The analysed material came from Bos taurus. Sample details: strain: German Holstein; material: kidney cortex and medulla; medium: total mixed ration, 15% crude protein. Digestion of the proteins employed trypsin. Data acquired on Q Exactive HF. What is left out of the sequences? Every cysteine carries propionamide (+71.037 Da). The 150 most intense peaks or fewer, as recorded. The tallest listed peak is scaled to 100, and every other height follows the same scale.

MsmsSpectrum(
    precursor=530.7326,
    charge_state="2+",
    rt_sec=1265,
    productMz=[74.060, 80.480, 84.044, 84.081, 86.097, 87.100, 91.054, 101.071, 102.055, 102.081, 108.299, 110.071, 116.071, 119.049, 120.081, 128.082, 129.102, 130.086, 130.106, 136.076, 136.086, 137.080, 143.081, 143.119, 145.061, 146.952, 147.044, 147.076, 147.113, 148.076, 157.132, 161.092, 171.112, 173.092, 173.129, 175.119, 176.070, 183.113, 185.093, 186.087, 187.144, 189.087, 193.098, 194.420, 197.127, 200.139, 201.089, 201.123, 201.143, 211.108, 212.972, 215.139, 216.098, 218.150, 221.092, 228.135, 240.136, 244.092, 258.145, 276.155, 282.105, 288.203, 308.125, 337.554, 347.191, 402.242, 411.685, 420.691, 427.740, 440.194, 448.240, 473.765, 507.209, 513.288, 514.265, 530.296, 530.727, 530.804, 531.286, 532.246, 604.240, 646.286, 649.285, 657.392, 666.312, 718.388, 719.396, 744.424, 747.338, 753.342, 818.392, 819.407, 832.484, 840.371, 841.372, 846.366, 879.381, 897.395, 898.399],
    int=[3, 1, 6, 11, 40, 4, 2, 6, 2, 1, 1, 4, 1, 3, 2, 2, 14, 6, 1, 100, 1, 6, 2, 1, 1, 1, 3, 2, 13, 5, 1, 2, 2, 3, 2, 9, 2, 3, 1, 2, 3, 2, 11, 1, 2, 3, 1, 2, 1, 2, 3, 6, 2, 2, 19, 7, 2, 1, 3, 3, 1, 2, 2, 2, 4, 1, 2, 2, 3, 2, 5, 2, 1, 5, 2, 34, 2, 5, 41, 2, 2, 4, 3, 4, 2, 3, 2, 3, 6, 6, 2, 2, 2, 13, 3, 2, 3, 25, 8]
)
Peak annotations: 74.060: immonium T; 84.044: immonium E-H2O; 84.081: immonium K-NH3; 102.055: immonium E; 129.102: y(1)-H2O+; 130.086: y(1)-NH3+; 130.106: y(1)-H2O+ M+1; 136.076: immonium Y; 137.080: immonium Y M+1; 145.061: internal-GS; 147.113: y(1)+; 173.092: internal-TA; 193.098: a(2)+; 201.089: internal-AE; 221.092: b(2)+; 258.145: y(2)-H2O+; 276.155: y(2)+; 308.125: b(3)+; 347.191: y(3)+; 411.685: y(7)-H2O++; 420.691: y(7)++; 440.194: y(8)-H2O++; 448.240: y(4)+; 649.285: y(5)-NH3+; 666.312: y(5)+; 753.342: y(6)+; 840.371: y(7)+; 841.372: y(7)+ M+1; 879.381: y(8)-H2O+; 897.395: y(8)+; 898.399: y(8)+ M+1
Proposed sequence: YGSSW[Dioxidation]TAEK
Est. probability: 0.90
Molecular formula: C46H65N11O18 | Calculated mass: 1059.4509 Da | Precursor mass error: -0.2 ppm | Bond coverage: 8 of 8 | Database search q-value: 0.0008 | Observed mass: 1059.451 Da | Residues the ladder does not order: none